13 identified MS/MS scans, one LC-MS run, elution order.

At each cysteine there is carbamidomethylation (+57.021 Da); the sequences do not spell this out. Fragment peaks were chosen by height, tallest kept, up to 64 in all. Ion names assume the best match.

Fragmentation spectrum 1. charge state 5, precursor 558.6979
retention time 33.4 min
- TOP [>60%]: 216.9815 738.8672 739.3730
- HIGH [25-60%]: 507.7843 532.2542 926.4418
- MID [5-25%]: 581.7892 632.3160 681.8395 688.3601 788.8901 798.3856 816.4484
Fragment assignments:
| m/z | ion |
|---|---|
| 688.3601 | y(6) |
| 816.4484 | y(7) +K |
| 507.7843 | y(9)++ +PT |
| 798.3856 | b(8) |
| 926.4418 | b(9) +Q |
| 532.2542 | b(10)++ +H |
| 581.7892 | b(11)++ +V |
| 632.3160 | b(12)++ +T |
| 681.8395 | b(13)++ +V |
| 738.8672 | b(14)++ +N |
| 739.3730 | b(14)++ isotope |
Likeliest peptide: LRGNGQGDQHVTVNVVTPTKLNDAQK (confidence 90%)
Species: Streptococcus mutans
Neutral mass: 2788.453 Da

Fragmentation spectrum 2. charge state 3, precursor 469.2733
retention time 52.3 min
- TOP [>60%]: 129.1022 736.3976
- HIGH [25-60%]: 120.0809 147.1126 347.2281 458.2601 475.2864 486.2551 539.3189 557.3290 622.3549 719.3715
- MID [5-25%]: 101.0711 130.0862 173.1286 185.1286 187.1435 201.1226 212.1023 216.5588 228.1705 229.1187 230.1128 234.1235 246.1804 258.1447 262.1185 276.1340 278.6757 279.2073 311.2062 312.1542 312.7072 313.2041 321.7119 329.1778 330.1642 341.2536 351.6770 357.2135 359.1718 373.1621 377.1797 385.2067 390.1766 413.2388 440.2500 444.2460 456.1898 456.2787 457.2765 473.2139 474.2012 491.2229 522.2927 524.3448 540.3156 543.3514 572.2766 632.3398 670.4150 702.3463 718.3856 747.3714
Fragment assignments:
| m/z | ion |
|---|---|
| 147.1126 | y(1) +K |
| 246.1804 | y(2) +V |
| 347.2281 | y(3) +T |
| 475.2864 | y(4) +Q |
| 622.3549 | y(5) +F |
| 736.3976 | y(6) +N |
| 228.1705 | b(2) +VK |
| 341.2536 | b(3) +I |
| 456.2787 | b(4) +D |
| 557.3290 | b(5) +T |
| 670.4150 | b(6) +I |
| 129.1022 | y(1)-H2O |
| 130.0862 | y(1)-NH3 |
| 457.2765 | y(4)-H2O |
| 458.2601 | y(4)-NH3 |
| 718.3856 | y(6)-H2O |
| 719.3715 | y(6)-NH3 |
| 539.3189 | b(5)-H2O |
| 173.1286 | internal-TV-CO |
| 201.1226 | internal-TV |
| 212.1023 | internal-QT-H2O |
| 229.1187 | internal-ID |
| 230.1128 | internal-QT |
| 234.1235 | internal-NF-CO |
| 262.1185 | internal-NF |
| 276.1340 | internal-FQ |
| 312.1542 | internal-IDT-H2O |
| 330.1642 | internal-IDT |
| 357.2135 | internal-KID |
| 359.1718 | internal-FQT-H2O |
| 377.1797 | internal-FQT |
| 390.1766 | internal-NFQ |
| 491.2229 | internal-NFQT |
| 101.0711 | Imm-Q |
| 120.0809 | Imm-F |
Likeliest peptide: VKIDTINFQTVK (confidence 99%)
Species: Streptococcus mutans
Neutral mass: 1404.798 Da

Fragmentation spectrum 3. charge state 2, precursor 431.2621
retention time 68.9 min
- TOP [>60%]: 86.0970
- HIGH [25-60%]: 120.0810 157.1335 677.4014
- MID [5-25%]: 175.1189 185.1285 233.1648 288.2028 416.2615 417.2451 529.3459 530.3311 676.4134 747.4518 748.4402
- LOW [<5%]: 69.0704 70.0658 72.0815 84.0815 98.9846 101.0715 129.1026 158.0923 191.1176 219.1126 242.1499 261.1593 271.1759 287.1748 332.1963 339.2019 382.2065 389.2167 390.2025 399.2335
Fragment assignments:
| m/z | ion |
|---|---|
| 175.1189 | y(1) +R |
| 288.2028 | y(2) +L |
| 417.2451 | y(3) +E |
| 530.3311 | y(4) +I |
| 677.4014 | y(5) +F |
| 339.2019 | y(5)++ |
| 748.4402 | y(6) +A |
| 185.1285 | b(2) +LA |
| 332.1963 | b(3) +F |
| 158.0923 | y(1)-NH3 |
| 271.1759 | y(2)-NH3 |
| 399.2335 | y(3)-H2O |
| 157.1335 | a(2) |
| 191.1176 | internal-AF-CO |
| 219.1126 | internal-AF |
| 233.1648 | internal-FI-CO |
| 261.1593 | internal-FI |
| 390.2025 | internal-FIE |
| 86.0970 | Imm-L/I |
| 120.0810 | Imm-F |
Likeliest peptide: LAFIELR (confidence 99%)
Species: Streptococcus mutans
Neutral mass: 860.510 Da

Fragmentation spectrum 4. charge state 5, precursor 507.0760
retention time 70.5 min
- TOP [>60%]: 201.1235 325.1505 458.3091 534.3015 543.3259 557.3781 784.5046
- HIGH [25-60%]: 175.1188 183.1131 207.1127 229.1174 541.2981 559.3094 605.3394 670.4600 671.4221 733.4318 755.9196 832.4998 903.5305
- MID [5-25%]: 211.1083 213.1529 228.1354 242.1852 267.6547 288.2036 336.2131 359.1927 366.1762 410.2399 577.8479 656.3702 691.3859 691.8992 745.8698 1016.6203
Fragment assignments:
| m/z | ion |
|---|---|
| 175.1188 | y(1) +R |
| 534.3015 | y(4) +PYV |
| 267.6547 | y(4)++ |
| 605.3394 | y(5) +A |
| 733.4318 | y(6) +K |
| 832.4998 | y(7) +V |
| 903.5305 | y(8) +A |
| 1016.6203 | y(9) +I |
| 755.9196 | y(13)++ |
| 359.1927 | b(3) +TKE |
| 559.3094 | b(5) +VT |
| 541.2981 | b(5)-H2O |
| 366.1762 | internal-LDH |
Likeliest peptide: TKEVTVESFELDHIAVKAPYVR (confidence 90%)
Species: Streptococcus mutans
Neutral mass: 2530.344 Da

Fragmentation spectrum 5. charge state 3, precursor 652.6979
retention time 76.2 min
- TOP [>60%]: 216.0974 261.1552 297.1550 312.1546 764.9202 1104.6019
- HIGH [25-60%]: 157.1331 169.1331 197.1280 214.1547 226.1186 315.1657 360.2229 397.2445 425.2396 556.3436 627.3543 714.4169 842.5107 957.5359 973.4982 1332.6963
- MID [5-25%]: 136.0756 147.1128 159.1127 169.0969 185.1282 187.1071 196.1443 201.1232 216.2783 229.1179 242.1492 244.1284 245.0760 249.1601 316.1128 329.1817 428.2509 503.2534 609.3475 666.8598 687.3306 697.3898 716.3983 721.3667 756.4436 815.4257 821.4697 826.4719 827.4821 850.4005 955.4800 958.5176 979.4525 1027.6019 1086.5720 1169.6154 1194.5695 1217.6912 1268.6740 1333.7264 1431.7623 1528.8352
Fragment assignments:
| m/z | ion |
|---|---|
| 147.1128 | y(1) +K |
| 261.1552 | y(2) +N |
| 360.2229 | y(3) +V |
| 556.3436 | y(5) +PV |
| 714.4169 | y(7) +GT |
| 842.5107 | y(8) +K |
| 957.5359 | y(9) +D |
| 1104.6019 | y(10) +F |
| 1217.6912 | y(11) +I |
| 609.3475 | y(11)++ |
| 666.8598 | y(12)++ +D |
| 716.3983 | y(13)++ +V |
| 1528.8352 | y(14) +P |
| 764.9202 | y(14)++ |
| 821.4697 | y(15)++ +L |
| 187.1071 | b(2) +VS |
| 315.1657 | b(3) +Q |
| 428.2509 | b(4) +L |
| 244.1284 | y(2)-NH3 |
| 697.3898 | y(7)-NH3 |
| 169.0969 | b(2)-H2O |
| 297.1550 | b(3)-H2O |
| 159.1127 | a(2) |
| 169.1331 | internal-PV-CO |
| 197.1280 | internal-PV |
| 201.1232 | internal-DI-CO |
| 214.1547 | internal-QL-CO |
| 216.0974 | internal-SQ |
| 229.1179 | internal-DI |
| 242.1492 | internal-QL |
| 312.1546 | internal-PVD |
| 329.1817 | internal-SQL |
| 397.2445 | internal-TPVV |
| 425.2396 | internal-LPVD |
| 687.3306 | internal-PVDIFD |
Likeliest peptide: VSQLPVDIFDKGTPVVNK (confidence 99%)
Species: Streptococcus mutans
Neutral mass: 1955.072 Da

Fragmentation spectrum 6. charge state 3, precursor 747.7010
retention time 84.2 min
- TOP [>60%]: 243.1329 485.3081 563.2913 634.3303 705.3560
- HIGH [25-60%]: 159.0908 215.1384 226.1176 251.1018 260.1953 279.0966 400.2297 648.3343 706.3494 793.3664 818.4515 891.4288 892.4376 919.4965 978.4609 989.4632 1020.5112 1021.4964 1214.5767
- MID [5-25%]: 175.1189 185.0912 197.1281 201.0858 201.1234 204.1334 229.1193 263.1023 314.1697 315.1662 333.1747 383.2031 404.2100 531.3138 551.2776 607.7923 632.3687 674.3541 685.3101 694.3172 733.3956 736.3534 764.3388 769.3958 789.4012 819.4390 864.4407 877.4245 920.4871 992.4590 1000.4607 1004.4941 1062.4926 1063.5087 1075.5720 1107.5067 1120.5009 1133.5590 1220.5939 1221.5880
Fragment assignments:
| m/z | ion |
|---|---|
| 175.1189 | y(1) +R |
| 400.2297 | y(4) +PAG |
| 563.2913 | y(5) +Y |
| 634.3303 | y(6) +A |
| 818.4515 | y(8) +AI |
| 919.4965 | y(9) +T |
| 279.0966 | b(2) +DY |
| 764.3388 | b(6) |
| 877.4245 | b(7) +L |
| 992.4590 | b(8) +D |
| 1120.5009 | b(9) +Q |
| 383.2031 | y(4)-NH3 |
| 251.1018 | a(2) |
| 226.1176 | internal-PAG |
Likeliest peptide: DYLDKELDQTTTAIAYPAGR (confidence 90%)
Species: Streptococcus mutans
Neutral mass: 2240.081 Da
Further peaks fit a co-eluting peptide: KVSEEYGVQLESWGPFAEGK, 3+, precursor 747.37. Ions: y(2) 204.1334, y(3) 333.1747, y(4) 404.2100, y(5) 551.2776, y(6) 648.3343, y(7) 705.3560, b(6) 736.3534, b(7) 793.3664, y(8) 891.4288, b(8) 892.4376, y(9) 978.4609, y(10) 1107.5067, y(11) 1220.5939

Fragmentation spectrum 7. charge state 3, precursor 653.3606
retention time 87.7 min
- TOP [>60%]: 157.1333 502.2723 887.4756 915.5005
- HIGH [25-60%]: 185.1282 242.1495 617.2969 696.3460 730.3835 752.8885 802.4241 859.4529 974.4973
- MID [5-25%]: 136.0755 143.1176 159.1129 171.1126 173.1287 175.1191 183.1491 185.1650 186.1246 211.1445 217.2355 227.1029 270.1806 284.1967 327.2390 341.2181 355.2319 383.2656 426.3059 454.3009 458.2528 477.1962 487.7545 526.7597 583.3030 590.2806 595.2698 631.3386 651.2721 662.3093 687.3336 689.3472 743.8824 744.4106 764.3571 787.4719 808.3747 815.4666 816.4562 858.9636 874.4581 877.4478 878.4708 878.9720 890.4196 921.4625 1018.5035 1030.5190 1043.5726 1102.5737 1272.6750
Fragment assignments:
| m/z | ion |
|---|---|
| 858.9636 | y(15)++ |
| 171.1126 | b(2) +IG |
| 242.1495 | b(3) +A |
| 341.2181 | b(4) +V |
| 617.2969 | b(6) +EM(+15.99) |
| 730.3835 | b(7) +L |
| 1043.5726 | y(9)-NH3 |
| 143.1176 | a(2) |
Likeliest peptide: IGAVEM(+15.99)LAPTLLTADLWK (confidence 90%)
Species: Streptococcus mutans
Neutral mass: 1957.060 Da

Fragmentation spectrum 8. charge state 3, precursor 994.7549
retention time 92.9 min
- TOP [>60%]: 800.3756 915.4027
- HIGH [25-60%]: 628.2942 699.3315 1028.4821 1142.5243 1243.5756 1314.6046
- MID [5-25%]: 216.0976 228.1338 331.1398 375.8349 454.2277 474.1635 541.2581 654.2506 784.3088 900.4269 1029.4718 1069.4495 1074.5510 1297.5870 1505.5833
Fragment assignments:
| m/z | ion |
|---|---|
| 454.2277 | y(4) |
| 541.2581 | y(5) +S |
| 628.2942 | y(6) +S |
| 699.3315 | y(7) +A |
| 800.3756 | y(8) +T |
| 915.4027 | y(9) +D |
| 1028.4821 | y(10) +L |
| 1142.5243 | y(11) +N |
| 1243.5756 | y(12) +T |
| 1314.6046 | y(13) +A |
| 654.2506 | b(6) |
| 1505.5833 | b(14) |
| 1297.5870 | y(13)-NH3 |
| 474.1635 | b(5)-NH3 |
| 1069.4495 | b(10)-H2O |
| 216.0976 | internal-QS |
| 228.1338 | internal-NL |
Likeliest peptide: GNGFDYFQSASESDYATNLDTASSSGYK (confidence 90%)
Species: Streptococcus mutans
Neutral mass: 2981.243 Da

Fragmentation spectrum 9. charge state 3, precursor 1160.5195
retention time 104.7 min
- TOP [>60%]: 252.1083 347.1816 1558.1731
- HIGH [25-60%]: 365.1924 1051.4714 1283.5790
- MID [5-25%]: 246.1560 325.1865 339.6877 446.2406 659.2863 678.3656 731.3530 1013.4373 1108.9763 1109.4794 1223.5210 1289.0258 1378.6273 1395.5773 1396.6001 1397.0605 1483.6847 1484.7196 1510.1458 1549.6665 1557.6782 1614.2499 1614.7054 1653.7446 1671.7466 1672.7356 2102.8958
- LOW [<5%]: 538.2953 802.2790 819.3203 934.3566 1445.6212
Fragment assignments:
| m/z | ion |
|---|---|
| 246.1560 | y(2) +AR |
| 678.3656 | y(5) +RFE |
| 339.6877 | y(5)++ |
| 1051.4714 | y(19)++ |
| 1108.9763 | y(20)++ +D |
| 1223.5210 | y(22)++ +ND |
| 1289.0258 | y(23)++ +M |
| 1395.5773 | y(25)++ +NV |
| 1557.6782 | y(28)++ +PQV |
| 1614.2499 | y(29)++ +L |
| 252.1083 | b(2) +HN |
| 365.1924 | b(3) +L |
| 347.1816 | b(3)-H2O |
| 325.1865 | internal-NLP |
| 538.2953 | internal-PQVNV |
| 1109.4794 | y(20)++ isotope |
| 1558.1731 | y(28)++ isotope |
Likeliest peptide: HNLPQVNVMNDDGTMNELAGEFAGMDRFEAR selected as M+1 (confidence 85%)
Neutral mass: 3478.537 Da (M+1 peak)

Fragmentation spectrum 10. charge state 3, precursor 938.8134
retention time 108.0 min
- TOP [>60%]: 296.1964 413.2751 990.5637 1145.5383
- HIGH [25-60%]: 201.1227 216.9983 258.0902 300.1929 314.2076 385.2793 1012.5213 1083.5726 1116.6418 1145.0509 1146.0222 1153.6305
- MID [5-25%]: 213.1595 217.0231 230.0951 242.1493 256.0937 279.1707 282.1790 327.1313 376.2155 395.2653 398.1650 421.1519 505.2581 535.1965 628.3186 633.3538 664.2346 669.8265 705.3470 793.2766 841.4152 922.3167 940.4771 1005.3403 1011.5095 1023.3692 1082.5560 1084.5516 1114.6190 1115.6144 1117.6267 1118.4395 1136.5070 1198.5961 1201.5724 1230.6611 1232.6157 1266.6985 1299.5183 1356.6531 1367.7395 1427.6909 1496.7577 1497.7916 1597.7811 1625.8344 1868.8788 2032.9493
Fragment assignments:
| m/z | ion |
|---|---|
| 376.2155 | y(3) +TQK |
| 505.2581 | y(4) +E |
| 633.3538 | y(5) +K |
| 990.5637 | y(8) +PFL |
| 1153.6305 | y(9) +Y |
| 1266.6985 | y(10) +I |
| 1367.7395 | y(11) +T |
| 1625.8344 | y(13) +EE |
| 1145.0509 | y(18)++ |
| 1201.5724 | y(19)++ +I |
| 201.1227 | b(2) +LS |
| 314.2076 | b(3) +I |
| 413.2751 | b(4) +V |
| 1136.5070 | y(18)-NH3++ |
| 296.1964 | b(3)-H2O |
| 395.2653 | b(4)-H2O |
| 385.2793 | a(4) |
| 213.1595 | internal-IV |
| 230.0951 | internal-PC-CO |
| 258.0902 | internal-PC |
| 282.1790 | internal-SIV-H2O |
| 300.1929 | internal-SIV |
| 421.1519 | internal-PCY |
| 535.1965 | internal-PCYN |
| 664.2346 | internal-PCYNE |
| 793.2766 | internal-PCYNEE |
Likeliest peptide: LSIVIPCYNEEETIYPFLKETQK (confidence 99%)
Neutral mass: 2813.418 Da

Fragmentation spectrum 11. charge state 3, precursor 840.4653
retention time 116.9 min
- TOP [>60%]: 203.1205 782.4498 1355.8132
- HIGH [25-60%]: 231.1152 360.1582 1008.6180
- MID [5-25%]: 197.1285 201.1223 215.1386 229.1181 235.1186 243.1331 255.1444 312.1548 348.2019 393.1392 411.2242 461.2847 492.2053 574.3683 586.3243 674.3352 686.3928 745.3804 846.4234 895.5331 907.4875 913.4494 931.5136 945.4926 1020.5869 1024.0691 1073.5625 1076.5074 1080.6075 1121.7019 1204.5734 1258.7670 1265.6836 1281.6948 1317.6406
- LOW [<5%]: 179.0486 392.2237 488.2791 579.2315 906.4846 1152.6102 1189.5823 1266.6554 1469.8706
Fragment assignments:
| m/z | ion |
|---|---|
| 586.3243 | y(5) |
| 782.4498 | y(7) +PV |
| 895.5331 | y(8) +I |
| 1008.6180 | y(9) +L |
| 1121.7019 | y(10) +L |
| 1258.7670 | y(11) +H |
| 1355.8132 | y(12) +P |
| 1024.0691 | y(18)++ |
| 1080.6075 | y(19)++ +L |
| 231.1152 | b(2) +MV |
| 360.1582 | b(3) +E |
| 255.1444 | y(2)-NH3 |
| 203.1205 | a(2) |
| 197.1285 | internal-PV |
| 201.1223 | internal-LS |
| 215.1386 | internal-EL-CO |
| 229.1181 | internal-VE |
| 235.1186 | internal-PH |
| 243.1331 | internal-EL |
| 348.2019 | internal-IPH |
| 393.1392 | internal-YND |
| 461.2847 | internal-IPHL |
| 492.2053 | internal-VYND |
| 574.3683 | internal-PHLLI |
Likeliest peptide: MVELSVYNDIPHLLIPVVTNPR (confidence 90%)
Species: Streptococcus mutans
Neutral mass: 2518.374 Da
Further peaks fit a co-eluting peptide: FLASHELDYIQMQVTAADEALR, 3+, precursor 841.09. Ions: y(4) 488.2791, y(7) 745.3804, y(9) 945.4926, y(10) 1073.5625, b(9) 1076.5074, b(10) 1189.5823, b(11) 1317.6406

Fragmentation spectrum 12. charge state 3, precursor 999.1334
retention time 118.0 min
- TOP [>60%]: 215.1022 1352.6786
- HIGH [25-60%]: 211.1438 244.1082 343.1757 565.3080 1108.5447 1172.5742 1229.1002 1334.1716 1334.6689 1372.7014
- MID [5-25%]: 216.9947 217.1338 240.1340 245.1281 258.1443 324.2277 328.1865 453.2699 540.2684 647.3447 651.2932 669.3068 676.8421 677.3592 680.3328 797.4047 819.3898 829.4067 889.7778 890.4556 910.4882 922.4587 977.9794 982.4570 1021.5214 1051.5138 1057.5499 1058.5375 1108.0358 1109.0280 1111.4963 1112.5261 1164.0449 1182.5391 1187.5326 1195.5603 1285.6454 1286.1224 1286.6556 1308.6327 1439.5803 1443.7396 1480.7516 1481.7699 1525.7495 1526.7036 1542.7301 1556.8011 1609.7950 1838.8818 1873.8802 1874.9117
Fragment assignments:
| m/z | ion |
|---|---|
| 540.2684 | y(4) |
| 669.3068 | y(5) +E |
| 797.4047 | y(6) +K |
| 910.4882 | y(7) +I |
| 1057.5499 | y(8) +F |
| 1172.5742 | y(9) +D |
| 1285.6454 | y(10) +I |
| 1372.7014 | y(11) +S |
| 1443.7396 | y(12) +A |
| 1556.8011 | y(13) +L |
| 1873.8802 | y(16) +SDD |
| 244.1082 | b(2) +WG |
| 343.1757 | b(3) +V |
| 1439.5803 | b(14) |
| 1164.0449 | b(22)++ |
| 258.1443 | y(2)-H2O |
| 651.2932 | y(5)-H2O |
| 1286.6556 | y(10) isotope |
Likeliest peptide: WGVACGTATAFSDDLASIDFIKETYEK (confidence 90%)
Neutral mass: 2994.378 Da
Further peaks fit a co-eluting peptide: DVLPIIENFDTQEKPFSVLEDKFDR, 3+, precursor 998.84. Ions: b(2) 215.1022, b(3) 328.1865, y(4) 565.3080, y(5) 680.3328, y(7) 922.4587, y(8) 1021.5214, y(11) 1352.6786

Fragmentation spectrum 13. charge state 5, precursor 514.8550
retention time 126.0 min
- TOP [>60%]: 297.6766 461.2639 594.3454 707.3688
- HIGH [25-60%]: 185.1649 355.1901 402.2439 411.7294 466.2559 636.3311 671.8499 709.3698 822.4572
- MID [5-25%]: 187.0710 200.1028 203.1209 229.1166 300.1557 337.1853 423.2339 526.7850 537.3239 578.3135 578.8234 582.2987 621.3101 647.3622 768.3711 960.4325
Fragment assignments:
| m/z | ion |
|---|---|
| 537.3239 | y(4) |
| 594.3454 | y(5) +G |
| 297.6766 | y(5)++ |
| 709.3698 | y(6) +D |
| 355.1901 | y(6)++ |
| 822.4572 | y(7) +L |
| 411.7294 | y(7)++ |
| 461.2639 | y(8)++ +V |
| 526.7850 | y(9)++ +M |
| 187.0710 | b(2) +EG |
| 300.1557 | b(3) +L |
| 582.2987 | y(10)-NH3++ |
| 229.1166 | internal-LD |
| 423.2339 | internal-TIHA |
Likeliest peptide: EGLMTTIHAYTGDQMVLDGPHRK (confidence 90%)
Species: Streptococcus mutans
Neutral mass: 2569.239 Da

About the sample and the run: Sample: Streptococcus mutans serotype C. Sample details: material: cytoplasmic membrane; medium: Terleckyj defined medium; genotype: srtA deletion. Protein digestion was performed with trypsin. Spectrometer: Q Exactive HF.